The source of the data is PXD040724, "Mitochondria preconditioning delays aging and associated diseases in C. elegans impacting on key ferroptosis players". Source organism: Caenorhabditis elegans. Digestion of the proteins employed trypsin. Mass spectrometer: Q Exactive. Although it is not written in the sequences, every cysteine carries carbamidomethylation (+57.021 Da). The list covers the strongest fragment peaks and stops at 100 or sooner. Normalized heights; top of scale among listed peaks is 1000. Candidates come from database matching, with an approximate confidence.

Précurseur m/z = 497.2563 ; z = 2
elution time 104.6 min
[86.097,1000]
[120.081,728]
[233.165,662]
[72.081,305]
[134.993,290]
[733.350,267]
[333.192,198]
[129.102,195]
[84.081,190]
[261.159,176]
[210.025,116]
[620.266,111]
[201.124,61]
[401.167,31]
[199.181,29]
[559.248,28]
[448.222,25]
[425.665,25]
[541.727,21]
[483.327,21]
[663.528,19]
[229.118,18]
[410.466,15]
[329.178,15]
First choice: FILGDDWK
Confidence: 99%
Mods: none; Elemental formula: C48H68N10O13; Calculated mass: 992.4967 Da; Precursor error: +1.3 ppm; Intensity explained: 79%; Bond coverage: 4 of 7; Observed mass: 992.498 Da
Explained peaks:
333.192: y2
448.222: y3
620.266: y5
733.350: y6
261.159: b2
129.102: y1-H2O
233.165: a2
401.167: internal LGDD
84.081: K-NH3 immonium
86.097: L/I immonium
120.081: F immonium